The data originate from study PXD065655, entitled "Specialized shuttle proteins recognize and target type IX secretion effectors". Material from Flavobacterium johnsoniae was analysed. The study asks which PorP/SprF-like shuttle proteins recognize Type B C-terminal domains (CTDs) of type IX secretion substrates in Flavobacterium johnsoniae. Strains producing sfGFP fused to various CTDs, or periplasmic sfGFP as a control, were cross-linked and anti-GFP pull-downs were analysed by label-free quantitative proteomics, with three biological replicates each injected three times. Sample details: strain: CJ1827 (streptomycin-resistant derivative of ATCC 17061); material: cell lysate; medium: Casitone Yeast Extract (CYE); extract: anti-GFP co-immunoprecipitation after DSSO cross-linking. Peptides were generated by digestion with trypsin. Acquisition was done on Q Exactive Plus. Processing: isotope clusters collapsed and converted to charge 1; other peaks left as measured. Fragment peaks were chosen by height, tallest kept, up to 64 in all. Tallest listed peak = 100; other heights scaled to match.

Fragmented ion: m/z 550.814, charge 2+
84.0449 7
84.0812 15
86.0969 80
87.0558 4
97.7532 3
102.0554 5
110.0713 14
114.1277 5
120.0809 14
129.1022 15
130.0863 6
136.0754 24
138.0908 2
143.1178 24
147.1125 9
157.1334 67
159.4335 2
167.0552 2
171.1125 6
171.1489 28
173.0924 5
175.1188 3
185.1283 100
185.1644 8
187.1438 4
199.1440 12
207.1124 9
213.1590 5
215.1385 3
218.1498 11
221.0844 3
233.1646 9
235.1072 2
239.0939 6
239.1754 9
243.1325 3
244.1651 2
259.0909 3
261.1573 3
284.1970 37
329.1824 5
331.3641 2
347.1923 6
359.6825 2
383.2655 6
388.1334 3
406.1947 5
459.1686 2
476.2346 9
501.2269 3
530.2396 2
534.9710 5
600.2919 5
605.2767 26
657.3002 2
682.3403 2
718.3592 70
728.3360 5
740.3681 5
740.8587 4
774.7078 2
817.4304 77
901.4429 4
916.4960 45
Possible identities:
1) ALVVIEEEAK | confident
Intensity explained: 77%
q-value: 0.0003
Protein match: Candidate pectin or pectate lyase Polysaccharide lyase family 1 (Fjoh_4093, A5FCG8)
Position in protein: 53-62
Species: Flavobacterium johnsoniae
Measured neutral mass: 1099.613 Da
Annotated peaks:
b2 185.1283
imm. L/I 86.0969
y7 817.4304
y6 718.3592
a2 157.1334
y8 916.4960
b3 284.1970
VV-28 internal 171.1489
y5 605.2767
imm. K-17 84.0812
y1-18 129.1022
VV internal 199.1440
y2 218.1498
y4 476.2346
y1 147.1125
LV-28 internal 185.1644
imm. E-18 84.0449
b4 383.2655
y1-17 130.0863
y3 347.1923
imm. E 102.0554
y3-18 329.1824
LV internal 213.1590
EEE internal 388.1334
EE internal 259.0909
IE internal 243.1325
IE-28 internal 215.1385
EEEA internal 459.1686
y6^2 359.6825